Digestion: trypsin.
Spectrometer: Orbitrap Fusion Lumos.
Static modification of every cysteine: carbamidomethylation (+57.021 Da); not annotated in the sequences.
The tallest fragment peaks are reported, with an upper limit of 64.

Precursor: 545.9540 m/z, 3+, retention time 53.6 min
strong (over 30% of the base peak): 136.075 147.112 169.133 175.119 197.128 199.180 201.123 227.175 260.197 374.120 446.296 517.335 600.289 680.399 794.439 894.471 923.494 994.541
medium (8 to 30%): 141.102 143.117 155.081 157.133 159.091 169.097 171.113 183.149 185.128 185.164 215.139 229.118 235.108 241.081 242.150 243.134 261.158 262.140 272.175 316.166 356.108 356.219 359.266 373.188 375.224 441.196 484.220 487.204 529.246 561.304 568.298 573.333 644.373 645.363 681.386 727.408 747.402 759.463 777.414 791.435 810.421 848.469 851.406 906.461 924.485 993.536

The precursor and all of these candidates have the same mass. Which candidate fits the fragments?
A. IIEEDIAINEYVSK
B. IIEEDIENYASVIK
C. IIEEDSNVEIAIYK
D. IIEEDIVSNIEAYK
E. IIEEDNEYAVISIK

B, namely IIEEDIENYASVIK.

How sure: secure
Fragment ions: immonium Y 136.075; y1 147.112; a2 199.180; y4-NH3^2 215.139; b2 227.175; y2 260.197; int(EED-H2O) 356.108; b3 356.219; y3 359.266; int(EED) 374.120; y4 446.296; int(IEED) 487.204; y5 517.335; b5 600.289; y6 680.399; y7-NH3 777.414; y7 794.439; y8-NH3 906.461; y8 923.494